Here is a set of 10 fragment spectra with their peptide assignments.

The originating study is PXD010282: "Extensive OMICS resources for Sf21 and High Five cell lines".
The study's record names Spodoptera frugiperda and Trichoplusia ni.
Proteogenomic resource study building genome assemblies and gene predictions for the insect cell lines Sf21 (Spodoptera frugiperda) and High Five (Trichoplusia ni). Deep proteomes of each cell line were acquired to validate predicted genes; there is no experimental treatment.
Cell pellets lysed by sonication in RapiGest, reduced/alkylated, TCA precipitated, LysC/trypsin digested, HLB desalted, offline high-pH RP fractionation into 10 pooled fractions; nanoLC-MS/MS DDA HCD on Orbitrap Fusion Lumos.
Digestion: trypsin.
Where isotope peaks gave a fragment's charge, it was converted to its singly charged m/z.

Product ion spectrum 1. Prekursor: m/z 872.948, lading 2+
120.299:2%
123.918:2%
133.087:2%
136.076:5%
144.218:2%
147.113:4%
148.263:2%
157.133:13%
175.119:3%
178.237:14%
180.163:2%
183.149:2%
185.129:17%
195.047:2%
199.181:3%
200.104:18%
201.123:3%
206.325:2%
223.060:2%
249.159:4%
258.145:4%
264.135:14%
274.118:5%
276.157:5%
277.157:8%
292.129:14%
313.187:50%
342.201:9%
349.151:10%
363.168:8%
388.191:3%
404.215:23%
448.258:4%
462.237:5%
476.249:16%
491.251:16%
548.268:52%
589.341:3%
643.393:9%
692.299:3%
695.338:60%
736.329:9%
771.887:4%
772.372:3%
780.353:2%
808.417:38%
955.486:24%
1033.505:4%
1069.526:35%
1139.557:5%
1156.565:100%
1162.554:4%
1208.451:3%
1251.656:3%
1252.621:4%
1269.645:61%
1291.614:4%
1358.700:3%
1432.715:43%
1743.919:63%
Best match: LAQYLSNFLFGSGAEK [firm, 99%]
Observed mass: 1743.881 Da
Residues whose order the peaks leave open: L1-A2, G13-A14
Assignments: imm. Y at 136.076, y1 at 147.113, a2 at 157.133, b2 at 185.129, internal AQ at 200.104, internal LS at 201.123, internal YL-CO at 249.159, y2-H2O at 258.145, internal QY-CO at 264.135, y2 at 276.157, internal YL at 277.157, internal QY at 292.129, b3 at 313.187, internal SNF at 349.151, internal AQY at 363.168, y4 at 404.215, a4 at 448.258, internal LSNF at 462.237, b4 at 476.249, y5 at 491.251, y6 at 548.268, b5 at 589.341, y7 at 695.338, y14-H2O 2+ at 771.887, y14-NH3 2+ at 772.372, y8 at 808.417, y9 at 955.486, y10 at 1069.526, y11-NH3 at 1139.557, y11 at 1156.565, y12-H2O at 1251.656, y12-NH3 at 1252.621, y12 at 1269.645, y13 at 1432.715

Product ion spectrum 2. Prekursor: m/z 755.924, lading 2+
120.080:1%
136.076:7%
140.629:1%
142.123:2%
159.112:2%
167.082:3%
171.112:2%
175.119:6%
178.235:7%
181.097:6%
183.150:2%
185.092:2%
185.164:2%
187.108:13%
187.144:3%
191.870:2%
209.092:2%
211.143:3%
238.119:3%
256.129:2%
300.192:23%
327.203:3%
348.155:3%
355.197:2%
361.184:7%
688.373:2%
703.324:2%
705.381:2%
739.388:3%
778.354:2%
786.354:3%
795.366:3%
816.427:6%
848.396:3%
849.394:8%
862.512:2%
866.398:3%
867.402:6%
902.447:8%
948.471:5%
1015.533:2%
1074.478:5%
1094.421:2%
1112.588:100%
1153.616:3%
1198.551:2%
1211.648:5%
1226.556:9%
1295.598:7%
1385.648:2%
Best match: SVIVPLYSVSGHPR [firm, 99%]
Taxon: Trichoplusia ni
Observed mass: 1509.833 Da
Residues whose order the peaks leave open: S1-V2, S8-P13
Assignments: imm. Y at 136.076, a2 at 159.112, y1 at 175.119, internal PL-CO at 183.150, b2 at 187.108, internal PL at 211.143, b3 at 300.192, y7 at 739.388, y8 at 902.447, y9 at 1015.533, y10 at 1112.588, y11 at 1211.648

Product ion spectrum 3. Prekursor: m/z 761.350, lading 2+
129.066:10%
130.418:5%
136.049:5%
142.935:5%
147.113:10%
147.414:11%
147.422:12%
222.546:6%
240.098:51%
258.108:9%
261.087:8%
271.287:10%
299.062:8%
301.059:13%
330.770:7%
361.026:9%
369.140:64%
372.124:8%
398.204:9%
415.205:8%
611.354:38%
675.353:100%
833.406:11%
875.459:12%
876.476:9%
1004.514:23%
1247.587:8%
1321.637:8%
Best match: EQEMESLPM[+15.9949]GLNK [good, 90%]
Observed mass: 1520.685 Da
Residues whose order the peaks leave open: E1-Q2, E3-M4, S6-L7, P8-N12
Assignments: y1 at 147.113, b2-H2O at 240.098, b2 at 258.108, internal EM at 261.087, b3-H2O at 369.140, y6-CH4SO at 611.354, y6 at 675.353, y8 at 875.459, y9 at 1004.514, y11-NH3 at 1247.587

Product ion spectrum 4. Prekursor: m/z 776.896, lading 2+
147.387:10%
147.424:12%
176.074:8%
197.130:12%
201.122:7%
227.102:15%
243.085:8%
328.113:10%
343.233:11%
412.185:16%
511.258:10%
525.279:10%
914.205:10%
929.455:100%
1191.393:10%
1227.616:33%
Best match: VPEGGAIPDDASTPVK [good, 90%]
Taxon: Trichoplusia ni
Observed mass: 1551.777 Da
Residues whose order the peaks leave open: V1-P2, G4-I7, P8-T13, P14-K16
Assignments: b2 at 197.130, internal PE at 227.102, internal PDD at 328.113, y3 at 343.233, internal PEGGA at 412.185, y9 at 929.455, y13 at 1227.616

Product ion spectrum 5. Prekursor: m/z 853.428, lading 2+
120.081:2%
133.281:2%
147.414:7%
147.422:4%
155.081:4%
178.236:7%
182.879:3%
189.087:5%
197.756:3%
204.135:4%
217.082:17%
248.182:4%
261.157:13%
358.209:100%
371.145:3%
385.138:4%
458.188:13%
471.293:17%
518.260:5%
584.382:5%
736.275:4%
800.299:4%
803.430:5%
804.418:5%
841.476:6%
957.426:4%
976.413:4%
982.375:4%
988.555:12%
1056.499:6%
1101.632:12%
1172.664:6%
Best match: SEEGMALFQEILPGGK [firm, 99%]
Taxon: Trichoplusia ni
Observed mass: 1704.841 Da
Residues whose order the peaks leave open: S1-E2, E3-M5, Q9-E10, G15-K16
Assignments: imm. F at 120.081, internal PG at 155.081, a2 at 189.087, y2 at 204.135, b2 at 217.082, y3 at 261.157, y4 at 358.209, b4-H2O at 385.138, y5 at 471.293, internal LFQE at 518.260, y6 at 584.382, y8 at 841.476, b9-NH3 at 976.413, y9 at 988.555, y10 at 1101.632, y11 at 1172.664

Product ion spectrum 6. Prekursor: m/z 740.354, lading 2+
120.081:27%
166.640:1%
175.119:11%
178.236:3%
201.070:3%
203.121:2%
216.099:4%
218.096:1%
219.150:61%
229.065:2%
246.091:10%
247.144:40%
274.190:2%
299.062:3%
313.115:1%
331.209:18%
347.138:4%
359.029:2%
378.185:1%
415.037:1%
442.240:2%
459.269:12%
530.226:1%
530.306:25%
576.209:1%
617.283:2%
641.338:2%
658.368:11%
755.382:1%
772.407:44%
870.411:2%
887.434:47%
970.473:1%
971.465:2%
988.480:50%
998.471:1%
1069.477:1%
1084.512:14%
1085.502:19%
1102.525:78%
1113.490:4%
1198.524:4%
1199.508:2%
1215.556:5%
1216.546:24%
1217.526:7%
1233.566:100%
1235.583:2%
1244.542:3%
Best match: FVMNTDNQAQGVR [firm, 99%]
Observed mass: 1478.693 Da
Residues whose order the peaks leave open: F1-V2
Assignments: imm. F at 120.081, y1 at 175.119, internal NT at 216.099, internal MN-CO at 218.096, a2 at 219.150, internal MN at 246.091, b2 at 247.144, y2 at 274.190, y3 at 331.209, internal MNT at 347.138, b3 at 378.185, y4-NH3 at 442.240, y4 at 459.269, y5 at 530.306, y11 2+ at 617.283, y6-NH3 at 641.338, y6 at 658.368, y7-NH3 at 755.382, y7 at 772.407, y8-NH3 at 870.411, y8 at 887.434, y9-H2O at 970.473, y9 at 988.480, y10-H2O at 1084.512, y10-NH3 at 1085.502, y10 at 1102.525, y11-H2O at 1215.556, y11-NH3 at 1216.546, y11 at 1233.566

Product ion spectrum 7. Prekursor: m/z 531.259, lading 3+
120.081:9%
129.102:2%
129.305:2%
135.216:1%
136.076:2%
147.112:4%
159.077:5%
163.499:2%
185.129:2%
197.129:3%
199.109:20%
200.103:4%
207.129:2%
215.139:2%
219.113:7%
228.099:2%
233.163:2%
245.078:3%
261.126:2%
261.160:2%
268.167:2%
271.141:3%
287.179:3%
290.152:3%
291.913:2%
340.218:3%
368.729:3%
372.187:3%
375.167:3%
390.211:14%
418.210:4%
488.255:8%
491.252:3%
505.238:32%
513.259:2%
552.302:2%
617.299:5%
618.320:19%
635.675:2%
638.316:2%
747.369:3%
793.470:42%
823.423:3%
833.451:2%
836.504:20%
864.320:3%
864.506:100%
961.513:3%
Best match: M[+15.9949]LNLELDEIDSQR [firm, 99%]
Taxon: Trichoplusia ni
Observed mass: 1590.755 Da
Residues whose order the peaks leave open: M1-L2, L6-D7, S11-R13
Assignments: b2-CH4SO at 197.129, b2 at 261.126, b3 at 375.167, y3 at 390.211, b4 at 488.255, y4 at 505.238, b5 at 617.299, y5 at 618.320, y6 at 747.369

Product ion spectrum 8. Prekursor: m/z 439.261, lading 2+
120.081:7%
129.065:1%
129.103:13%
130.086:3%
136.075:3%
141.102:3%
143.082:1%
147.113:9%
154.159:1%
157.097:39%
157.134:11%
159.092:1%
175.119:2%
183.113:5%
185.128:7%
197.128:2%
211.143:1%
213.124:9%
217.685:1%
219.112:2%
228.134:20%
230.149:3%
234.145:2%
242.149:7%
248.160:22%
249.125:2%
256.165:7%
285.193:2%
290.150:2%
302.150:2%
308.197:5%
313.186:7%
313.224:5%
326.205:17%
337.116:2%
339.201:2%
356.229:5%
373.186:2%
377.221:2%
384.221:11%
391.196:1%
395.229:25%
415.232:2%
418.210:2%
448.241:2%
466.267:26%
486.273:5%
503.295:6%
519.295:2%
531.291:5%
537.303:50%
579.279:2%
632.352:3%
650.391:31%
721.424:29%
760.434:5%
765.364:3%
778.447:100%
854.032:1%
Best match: VGALAAFTK [firm, 99%]
Observed mass: 876.507 Da
Residues whose order the peaks leave open: none
Assignments: imm. F at 120.081, internal GA at 129.065, a2 at 129.103, y1-NH3 at 130.086, internal AA at 143.082, y1 at 147.113, b2 at 157.097, internal AL-CO at 157.134, internal AL at 185.128, internal AF at 219.112, b3 at 228.134, y2-H2O at 230.149, internal GAL at 242.149, y2 at 248.160, internal FT at 249.125, internal ALA at 256.165, internal AAF at 290.150, internal GALA at 313.186, y3-H2O at 377.221, internal AAFT at 391.196, y3 at 395.229, y4 at 466.267, y5-H2O at 519.295, y5 at 537.303, y6 at 650.391, y7 at 721.424, y8-H2O at 760.434, y8 at 778.447

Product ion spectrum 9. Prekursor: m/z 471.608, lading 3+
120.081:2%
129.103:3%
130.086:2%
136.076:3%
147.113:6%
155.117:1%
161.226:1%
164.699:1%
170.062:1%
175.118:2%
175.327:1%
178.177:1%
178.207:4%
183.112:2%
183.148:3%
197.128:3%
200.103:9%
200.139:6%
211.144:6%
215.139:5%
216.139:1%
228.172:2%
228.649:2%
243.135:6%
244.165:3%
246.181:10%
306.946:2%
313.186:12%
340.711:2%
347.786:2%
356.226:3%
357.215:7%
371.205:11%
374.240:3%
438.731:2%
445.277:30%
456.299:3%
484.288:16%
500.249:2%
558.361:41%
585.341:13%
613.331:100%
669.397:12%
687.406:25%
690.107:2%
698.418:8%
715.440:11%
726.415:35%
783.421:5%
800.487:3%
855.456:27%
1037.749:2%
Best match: VRDLELELAQVK [firm, 99%]
Observed mass: 1411.802 Da
Residues whose order the peaks leave open: V1-D3
Assignments: b2-NH3 2+ at 120.081, y1-H2O at 129.103, y1-NH3 at 130.086, y1 at 147.113, internal AQ at 200.103, internal LE-CO at 215.139, y2-H2O at 228.172, internal LE at 243.135, y2 at 246.181, internal LAQ at 313.186, y3-NH3 at 357.215, b3 at 371.205, y3 at 374.240, y4 at 445.277, b4 at 484.288, y5 at 558.361, b5 at 613.331, y6-H2O at 669.397, y6 at 687.406, a6 at 698.418, b6 at 726.415, y7 at 800.487, b7 at 855.456

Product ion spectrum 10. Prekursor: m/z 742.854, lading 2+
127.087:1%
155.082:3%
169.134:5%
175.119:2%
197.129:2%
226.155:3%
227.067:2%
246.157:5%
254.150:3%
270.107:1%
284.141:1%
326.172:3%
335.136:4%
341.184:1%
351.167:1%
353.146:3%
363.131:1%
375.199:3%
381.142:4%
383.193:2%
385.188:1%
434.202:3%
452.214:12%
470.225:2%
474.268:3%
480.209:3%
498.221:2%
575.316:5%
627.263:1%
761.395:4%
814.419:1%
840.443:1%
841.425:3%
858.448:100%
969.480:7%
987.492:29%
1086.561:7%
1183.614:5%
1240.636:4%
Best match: EDGPVEPWTVEAR [firm, 99%]
Taxon: Trichoplusia ni
Observed mass: 1483.693 Da
Residues whose order the peaks leave open: E1-D2
Assignments: internal GP-CO at 127.087, internal GP at 155.082, internal PV-CO at 169.134, y1 at 175.119, internal PV at 197.129, b2-H2O at 227.067, y2 at 246.157, internal GPV at 254.150, internal DGP at 270.107, internal PW at 284.141, internal PVE at 326.172, y3 at 375.199, b4-H2O at 381.142, internal GPVE at 383.193, internal PWT at 385.188, a5 at 470.225, y4 at 474.268, b5-H2O at 480.209, b5 at 498.221, y5 at 575.316, b6 at 627.263, y6 at 761.395, y7-H2O at 840.443, y7-NH3 at 841.425, y7 at 858.448, y8-H2O at 969.480, y8 at 987.492, y9 at 1086.561, y10 at 1183.614, y11 at 1240.636